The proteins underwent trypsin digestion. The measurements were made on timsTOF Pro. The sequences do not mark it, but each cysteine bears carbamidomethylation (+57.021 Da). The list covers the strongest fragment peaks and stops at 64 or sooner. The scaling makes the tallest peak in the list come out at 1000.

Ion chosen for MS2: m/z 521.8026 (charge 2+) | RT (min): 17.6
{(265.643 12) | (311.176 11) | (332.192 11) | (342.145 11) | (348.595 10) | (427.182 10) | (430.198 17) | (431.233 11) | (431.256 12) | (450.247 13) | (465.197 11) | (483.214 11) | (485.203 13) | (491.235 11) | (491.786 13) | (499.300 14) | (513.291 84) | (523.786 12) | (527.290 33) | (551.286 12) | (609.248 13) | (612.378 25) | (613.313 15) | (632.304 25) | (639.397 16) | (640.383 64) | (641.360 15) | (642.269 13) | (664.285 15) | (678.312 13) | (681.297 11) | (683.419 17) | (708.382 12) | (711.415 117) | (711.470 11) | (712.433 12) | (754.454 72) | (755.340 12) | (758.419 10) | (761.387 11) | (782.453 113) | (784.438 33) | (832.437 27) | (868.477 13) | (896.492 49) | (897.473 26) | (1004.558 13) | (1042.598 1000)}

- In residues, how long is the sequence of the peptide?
  Its length is 9 residues.

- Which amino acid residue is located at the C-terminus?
  Lysine, i.e. K.

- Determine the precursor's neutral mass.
  1041.591 Da, the result of (m/z minus 1.00728) times 2.

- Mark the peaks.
  y3: 332.19
a4: 499.30
p-NH3^2: 513.29
b4: 527.29
y6-NH3: 612.38
b5: 640.38
a6: 683.42
b6: 711.42
a7: 754.45
b7: 782.45
y8-H2O: 868.48
b8: 896.49
p: 1042.60

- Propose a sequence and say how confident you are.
  REQLLAANK
Confidence: confident
Could also be: none

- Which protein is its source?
  Amidophosphoribosyltransferase (purF, A0A0H3C8U0), residues 418 to 426.

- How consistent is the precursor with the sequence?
  Error in ppm: -2.3 (calculated m/z 521.8038).